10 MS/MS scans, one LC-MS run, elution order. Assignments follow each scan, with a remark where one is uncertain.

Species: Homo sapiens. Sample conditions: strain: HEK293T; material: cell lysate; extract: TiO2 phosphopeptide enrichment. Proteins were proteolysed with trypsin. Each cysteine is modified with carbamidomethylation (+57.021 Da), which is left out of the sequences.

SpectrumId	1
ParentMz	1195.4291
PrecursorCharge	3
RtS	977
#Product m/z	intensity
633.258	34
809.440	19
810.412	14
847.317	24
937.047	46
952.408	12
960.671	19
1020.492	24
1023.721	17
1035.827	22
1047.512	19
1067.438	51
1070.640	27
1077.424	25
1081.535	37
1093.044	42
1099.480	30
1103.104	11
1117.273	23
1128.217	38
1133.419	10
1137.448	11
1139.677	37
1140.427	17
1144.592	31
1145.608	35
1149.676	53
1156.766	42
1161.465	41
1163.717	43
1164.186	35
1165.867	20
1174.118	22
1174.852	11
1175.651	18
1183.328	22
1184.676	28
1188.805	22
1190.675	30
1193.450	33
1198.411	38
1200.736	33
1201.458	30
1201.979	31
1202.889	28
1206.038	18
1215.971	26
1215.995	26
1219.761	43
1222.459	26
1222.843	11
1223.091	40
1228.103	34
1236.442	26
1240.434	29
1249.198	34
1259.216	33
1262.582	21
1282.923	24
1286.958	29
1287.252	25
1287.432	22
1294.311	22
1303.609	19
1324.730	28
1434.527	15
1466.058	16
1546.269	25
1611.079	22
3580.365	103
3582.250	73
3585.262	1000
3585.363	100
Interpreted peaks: none
Sequences that fit: unassigned

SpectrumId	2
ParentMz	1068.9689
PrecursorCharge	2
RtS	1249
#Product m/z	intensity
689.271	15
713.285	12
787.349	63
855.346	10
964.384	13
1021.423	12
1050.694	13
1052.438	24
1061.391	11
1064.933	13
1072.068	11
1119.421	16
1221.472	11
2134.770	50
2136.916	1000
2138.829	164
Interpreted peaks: none
Sequences that fit: none found

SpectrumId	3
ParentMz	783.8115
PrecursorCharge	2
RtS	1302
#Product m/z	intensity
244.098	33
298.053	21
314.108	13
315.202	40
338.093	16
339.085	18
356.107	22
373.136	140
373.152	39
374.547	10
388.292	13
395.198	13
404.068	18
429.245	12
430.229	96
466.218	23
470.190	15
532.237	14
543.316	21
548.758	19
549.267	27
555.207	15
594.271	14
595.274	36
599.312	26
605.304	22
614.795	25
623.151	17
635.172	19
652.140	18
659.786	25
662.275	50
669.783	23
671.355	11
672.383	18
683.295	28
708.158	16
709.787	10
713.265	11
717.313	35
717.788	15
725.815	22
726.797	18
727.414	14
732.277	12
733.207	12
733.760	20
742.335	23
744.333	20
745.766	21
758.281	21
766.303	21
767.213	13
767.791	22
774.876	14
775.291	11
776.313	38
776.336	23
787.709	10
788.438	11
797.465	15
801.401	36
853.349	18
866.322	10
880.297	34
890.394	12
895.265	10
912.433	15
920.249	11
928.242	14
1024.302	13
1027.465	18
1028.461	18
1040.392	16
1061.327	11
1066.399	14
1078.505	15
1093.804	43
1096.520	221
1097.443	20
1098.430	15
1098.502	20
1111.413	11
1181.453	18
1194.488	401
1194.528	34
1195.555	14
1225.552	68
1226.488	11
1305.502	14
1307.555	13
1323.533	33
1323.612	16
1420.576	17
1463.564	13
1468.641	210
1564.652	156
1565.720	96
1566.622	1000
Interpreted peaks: none
Sequences that fit: no confident match

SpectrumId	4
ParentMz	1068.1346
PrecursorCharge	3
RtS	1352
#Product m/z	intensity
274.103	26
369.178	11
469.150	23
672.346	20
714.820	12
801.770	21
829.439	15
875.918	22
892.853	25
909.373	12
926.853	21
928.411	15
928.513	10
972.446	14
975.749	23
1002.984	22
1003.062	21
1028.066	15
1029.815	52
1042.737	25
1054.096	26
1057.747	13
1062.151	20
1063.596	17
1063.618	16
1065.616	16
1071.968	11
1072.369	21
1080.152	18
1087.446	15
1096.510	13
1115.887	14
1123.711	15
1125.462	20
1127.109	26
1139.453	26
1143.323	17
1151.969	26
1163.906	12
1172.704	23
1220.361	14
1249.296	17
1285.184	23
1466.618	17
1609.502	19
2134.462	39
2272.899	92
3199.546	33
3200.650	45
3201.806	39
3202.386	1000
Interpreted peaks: none
Sequences that fit: not identified

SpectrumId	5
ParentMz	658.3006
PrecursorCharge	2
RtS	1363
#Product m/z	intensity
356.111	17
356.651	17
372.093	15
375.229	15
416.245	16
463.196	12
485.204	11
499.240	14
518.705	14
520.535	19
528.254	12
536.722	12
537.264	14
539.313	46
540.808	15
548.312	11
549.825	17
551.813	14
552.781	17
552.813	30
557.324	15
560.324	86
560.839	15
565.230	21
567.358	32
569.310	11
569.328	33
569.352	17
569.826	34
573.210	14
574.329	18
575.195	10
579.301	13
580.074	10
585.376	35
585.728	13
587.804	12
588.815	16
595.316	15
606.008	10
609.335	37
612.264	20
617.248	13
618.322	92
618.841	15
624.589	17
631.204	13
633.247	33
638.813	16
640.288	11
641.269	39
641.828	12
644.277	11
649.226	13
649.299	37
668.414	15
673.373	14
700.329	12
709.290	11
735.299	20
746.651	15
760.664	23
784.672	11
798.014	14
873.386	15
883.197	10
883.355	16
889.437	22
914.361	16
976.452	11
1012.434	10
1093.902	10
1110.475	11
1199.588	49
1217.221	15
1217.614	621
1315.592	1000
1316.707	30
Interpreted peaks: none
Sequences that fit: no confident match

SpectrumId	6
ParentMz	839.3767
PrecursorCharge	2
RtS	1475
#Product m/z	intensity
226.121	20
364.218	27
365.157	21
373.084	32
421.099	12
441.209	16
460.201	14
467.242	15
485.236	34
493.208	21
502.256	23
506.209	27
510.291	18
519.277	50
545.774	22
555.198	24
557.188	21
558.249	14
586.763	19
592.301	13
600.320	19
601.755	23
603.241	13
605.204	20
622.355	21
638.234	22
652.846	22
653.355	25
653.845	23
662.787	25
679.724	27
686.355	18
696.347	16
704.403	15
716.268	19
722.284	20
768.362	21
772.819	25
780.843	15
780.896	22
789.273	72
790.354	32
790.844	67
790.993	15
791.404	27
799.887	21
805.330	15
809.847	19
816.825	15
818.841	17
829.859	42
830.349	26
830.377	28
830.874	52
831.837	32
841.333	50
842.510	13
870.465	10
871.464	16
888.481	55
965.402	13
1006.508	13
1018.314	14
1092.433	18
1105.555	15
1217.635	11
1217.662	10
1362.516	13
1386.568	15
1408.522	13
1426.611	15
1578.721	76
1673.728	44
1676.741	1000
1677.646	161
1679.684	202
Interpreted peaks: none
Sequences that fit: no confident match

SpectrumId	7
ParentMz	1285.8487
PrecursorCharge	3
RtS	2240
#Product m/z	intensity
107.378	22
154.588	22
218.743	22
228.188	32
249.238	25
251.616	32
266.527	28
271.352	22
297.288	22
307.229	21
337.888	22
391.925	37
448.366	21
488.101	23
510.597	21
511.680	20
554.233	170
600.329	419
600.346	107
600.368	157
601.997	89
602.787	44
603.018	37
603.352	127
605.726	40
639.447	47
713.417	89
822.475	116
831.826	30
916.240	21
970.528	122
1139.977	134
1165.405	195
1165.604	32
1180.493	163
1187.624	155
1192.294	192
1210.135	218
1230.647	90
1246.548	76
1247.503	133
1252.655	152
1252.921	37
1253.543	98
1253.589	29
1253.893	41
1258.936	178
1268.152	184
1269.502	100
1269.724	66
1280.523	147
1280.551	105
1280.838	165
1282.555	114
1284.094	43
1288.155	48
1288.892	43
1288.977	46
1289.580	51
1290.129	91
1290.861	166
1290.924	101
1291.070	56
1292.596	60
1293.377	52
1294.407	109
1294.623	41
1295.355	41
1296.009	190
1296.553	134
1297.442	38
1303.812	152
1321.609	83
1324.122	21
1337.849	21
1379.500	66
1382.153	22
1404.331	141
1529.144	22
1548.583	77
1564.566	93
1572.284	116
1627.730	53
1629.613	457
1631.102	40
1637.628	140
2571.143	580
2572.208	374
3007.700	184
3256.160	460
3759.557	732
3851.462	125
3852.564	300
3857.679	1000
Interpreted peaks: none
Sequences that fit: no peptide assigned

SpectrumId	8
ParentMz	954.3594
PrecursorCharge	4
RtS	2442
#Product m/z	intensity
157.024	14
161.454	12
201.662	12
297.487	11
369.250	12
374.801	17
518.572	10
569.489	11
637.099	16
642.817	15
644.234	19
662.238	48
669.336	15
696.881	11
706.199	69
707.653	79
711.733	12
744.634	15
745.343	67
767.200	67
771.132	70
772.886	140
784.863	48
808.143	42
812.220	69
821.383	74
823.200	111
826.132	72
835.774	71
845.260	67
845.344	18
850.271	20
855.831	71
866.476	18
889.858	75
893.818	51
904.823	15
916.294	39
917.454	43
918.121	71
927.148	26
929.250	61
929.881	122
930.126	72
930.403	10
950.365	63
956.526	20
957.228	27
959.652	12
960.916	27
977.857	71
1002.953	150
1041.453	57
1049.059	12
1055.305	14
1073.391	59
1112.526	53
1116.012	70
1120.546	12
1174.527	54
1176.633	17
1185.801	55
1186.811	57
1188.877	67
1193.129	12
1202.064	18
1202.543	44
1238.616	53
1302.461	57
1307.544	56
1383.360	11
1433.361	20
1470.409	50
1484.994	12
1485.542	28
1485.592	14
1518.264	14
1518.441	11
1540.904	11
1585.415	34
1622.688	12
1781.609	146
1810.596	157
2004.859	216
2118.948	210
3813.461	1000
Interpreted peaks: none
Sequences that fit: unidentified

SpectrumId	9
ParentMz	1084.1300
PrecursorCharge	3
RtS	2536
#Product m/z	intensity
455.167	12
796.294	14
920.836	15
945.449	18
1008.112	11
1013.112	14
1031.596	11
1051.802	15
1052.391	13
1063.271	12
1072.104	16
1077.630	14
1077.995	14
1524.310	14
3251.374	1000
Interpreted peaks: none
Sequences that fit: no confident match

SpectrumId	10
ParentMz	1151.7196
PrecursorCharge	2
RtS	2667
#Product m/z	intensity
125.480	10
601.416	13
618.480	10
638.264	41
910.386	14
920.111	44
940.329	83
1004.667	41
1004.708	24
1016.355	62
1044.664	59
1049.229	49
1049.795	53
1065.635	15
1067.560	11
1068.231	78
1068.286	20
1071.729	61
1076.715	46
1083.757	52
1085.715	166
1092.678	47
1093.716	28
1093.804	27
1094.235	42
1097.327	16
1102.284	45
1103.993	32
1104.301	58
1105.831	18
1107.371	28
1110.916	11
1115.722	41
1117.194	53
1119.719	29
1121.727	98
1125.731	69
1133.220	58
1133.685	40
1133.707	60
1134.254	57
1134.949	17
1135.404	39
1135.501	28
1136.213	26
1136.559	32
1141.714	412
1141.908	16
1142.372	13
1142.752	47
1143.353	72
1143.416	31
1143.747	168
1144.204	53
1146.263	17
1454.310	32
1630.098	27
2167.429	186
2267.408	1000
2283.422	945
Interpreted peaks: none
Sequences that fit: no reliable match